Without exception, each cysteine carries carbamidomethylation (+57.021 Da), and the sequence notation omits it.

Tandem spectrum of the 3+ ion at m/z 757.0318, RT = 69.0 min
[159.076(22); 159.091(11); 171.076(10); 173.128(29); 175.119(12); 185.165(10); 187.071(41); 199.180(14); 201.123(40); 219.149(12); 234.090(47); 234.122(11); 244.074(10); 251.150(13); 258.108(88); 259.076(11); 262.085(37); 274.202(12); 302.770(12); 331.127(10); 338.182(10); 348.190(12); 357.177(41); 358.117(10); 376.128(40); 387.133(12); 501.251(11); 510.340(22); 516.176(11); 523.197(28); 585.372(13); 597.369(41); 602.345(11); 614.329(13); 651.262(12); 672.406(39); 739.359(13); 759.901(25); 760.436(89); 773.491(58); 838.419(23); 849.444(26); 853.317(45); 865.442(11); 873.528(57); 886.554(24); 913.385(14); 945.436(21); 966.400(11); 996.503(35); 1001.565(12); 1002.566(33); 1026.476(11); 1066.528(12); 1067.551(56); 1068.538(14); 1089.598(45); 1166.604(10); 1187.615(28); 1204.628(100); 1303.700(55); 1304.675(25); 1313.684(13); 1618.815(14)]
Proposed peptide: CTNFQSDIVDSEIYSHLLK
Est. probability: 99%
Mods: only the fixed ones | Chemical formula: C99H153N25O34S | Share of listed intensity explained: 46% | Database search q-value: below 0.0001 | Order taken from the database: C1-T2, S6-D7, H16-K19
Marked peaks:
- a2, 234.090
- b2-H2O, 244.074
- int(HL), 251.150
- b2, 262.085
- int(QSD), 331.127
- int(SHL), 338.182
- b3-H2O, 358.117
- b3, 376.128
- y4, 510.340
- b4, 523.197
- y5, 597.369
- b5, 651.262
- y6, 760.436
- b7, 853.317
- y15-NH3(2+), 865.442
- y7, 873.528
- b8, 966.400
- y8, 1002.566
- y9, 1089.598
- y10-NH3, 1187.615
- y10, 1204.628
- y11, 1303.700
- y14, 1618.815
Probably co-isolated: DAAVIGKPDEEAGELPLAFVVK (3+, m/z 756.74): b2 187.071, b3 258.108, b4 357.177, y7 773.491, b10 996.503

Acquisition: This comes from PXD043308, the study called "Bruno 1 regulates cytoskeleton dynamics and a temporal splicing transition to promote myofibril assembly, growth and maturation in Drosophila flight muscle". This sample is of Drosophila melanogaster origin. Sample conditions: material: flight muscle. Enzyme: trypsin. MS/MS on Q Exactive HF, fragmentation by HCD.